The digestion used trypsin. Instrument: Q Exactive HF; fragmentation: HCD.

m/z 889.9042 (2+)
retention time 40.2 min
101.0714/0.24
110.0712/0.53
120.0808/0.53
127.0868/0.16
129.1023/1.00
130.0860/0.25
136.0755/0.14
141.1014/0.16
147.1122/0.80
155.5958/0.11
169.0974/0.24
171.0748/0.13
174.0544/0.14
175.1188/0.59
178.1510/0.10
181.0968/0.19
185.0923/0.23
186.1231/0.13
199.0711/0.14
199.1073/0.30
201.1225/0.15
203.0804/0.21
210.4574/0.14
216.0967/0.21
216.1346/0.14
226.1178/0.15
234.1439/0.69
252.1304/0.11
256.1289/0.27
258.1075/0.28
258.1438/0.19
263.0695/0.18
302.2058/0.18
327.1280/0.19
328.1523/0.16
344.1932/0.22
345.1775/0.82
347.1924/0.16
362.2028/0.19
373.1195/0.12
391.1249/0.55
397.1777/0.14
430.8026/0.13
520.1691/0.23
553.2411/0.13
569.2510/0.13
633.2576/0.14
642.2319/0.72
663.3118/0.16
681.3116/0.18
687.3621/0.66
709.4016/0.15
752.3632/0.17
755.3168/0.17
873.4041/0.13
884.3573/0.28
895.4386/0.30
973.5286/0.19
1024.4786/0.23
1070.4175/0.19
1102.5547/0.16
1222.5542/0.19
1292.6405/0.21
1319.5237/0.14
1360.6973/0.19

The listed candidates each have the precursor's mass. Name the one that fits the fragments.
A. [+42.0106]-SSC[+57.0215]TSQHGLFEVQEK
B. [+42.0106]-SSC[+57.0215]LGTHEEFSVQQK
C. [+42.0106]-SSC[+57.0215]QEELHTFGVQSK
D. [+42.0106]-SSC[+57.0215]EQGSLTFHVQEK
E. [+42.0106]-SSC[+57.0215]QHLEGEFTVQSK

Choice E ([+42.0106]-SSC[+57.0215]QHLEGEFTVQSK).

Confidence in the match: 99%
Peak annotations: immonium Q = 101.0714, immonium H = 110.0712, immonium F = 120.0808, y(1)-H2O = 129.1023, y(1)-NH3 = 130.0860, y(1) = 147.1122, b(2)-H2O = 199.0711, y(2)-H2O = 216.1346, y(2) = 234.1439, y(3)-H2O = 344.1932, y(3)-NH3 = 345.1775, y(3) = 362.2028, b(5) = 642.2319, y(6) = 709.4016, b(6) = 755.3168, b(7) = 884.3573, y(8) = 895.4386, y(9) = 1024.4786, b(9) = 1070.4175